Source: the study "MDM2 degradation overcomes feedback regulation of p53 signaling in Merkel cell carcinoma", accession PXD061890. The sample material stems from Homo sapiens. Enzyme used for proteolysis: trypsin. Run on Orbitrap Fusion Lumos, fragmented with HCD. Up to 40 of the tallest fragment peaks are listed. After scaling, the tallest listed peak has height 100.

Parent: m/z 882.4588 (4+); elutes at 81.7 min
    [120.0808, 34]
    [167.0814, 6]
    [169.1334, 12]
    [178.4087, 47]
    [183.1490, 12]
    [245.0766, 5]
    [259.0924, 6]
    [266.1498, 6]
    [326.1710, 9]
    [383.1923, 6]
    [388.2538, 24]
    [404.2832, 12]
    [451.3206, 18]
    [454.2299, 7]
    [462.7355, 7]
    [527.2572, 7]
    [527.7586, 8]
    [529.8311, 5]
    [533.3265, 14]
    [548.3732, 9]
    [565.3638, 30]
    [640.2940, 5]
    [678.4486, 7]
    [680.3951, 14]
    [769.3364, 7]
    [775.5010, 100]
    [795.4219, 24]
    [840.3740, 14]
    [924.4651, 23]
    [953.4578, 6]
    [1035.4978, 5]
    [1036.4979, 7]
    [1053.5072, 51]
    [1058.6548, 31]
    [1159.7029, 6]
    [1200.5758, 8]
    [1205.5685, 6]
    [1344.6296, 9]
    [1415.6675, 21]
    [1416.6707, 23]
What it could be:
  (+304.21)-VEFDEEFSGAPVEGAGEEALTPSVPINK(+304.21) (99%)
Elemental formula: C145[13C]14H246N32[15N]4O53 | Precursor error: +1.4 ppm | From protein: DNA topoisomerase 2-beta (TOP2B, Q02880) | Protein positions: 1272-1299 | Species: Homo sapiens | Precursor neutral mass: 3525.806 Da | Residues whose order the peaks leave open: S8-G9, P11-L20, P22-V24
Annotated peaks:
451.32 → y1
565.36 → y2
678.45 → y3
775.50 → y4
388.25 → y4 2+
1058.65 → y7
529.83 → y7 2+
1159.70 → y8
404.28 → b1
533.33 → b2
680.40 → b3
795.42 → b4
924.47 → b5
1053.51 → b6
1200.58 → b7
1344.63 → b9
1415.67 → b10
1035.50 → b6-H2O
245.08 → internal DE
259.09 → internal EE
326.17 → internal PVE
383.19 → internal PVEG
454.23 → internal PVEGA
120.08 → F immonium
1416.67 → b10 isotope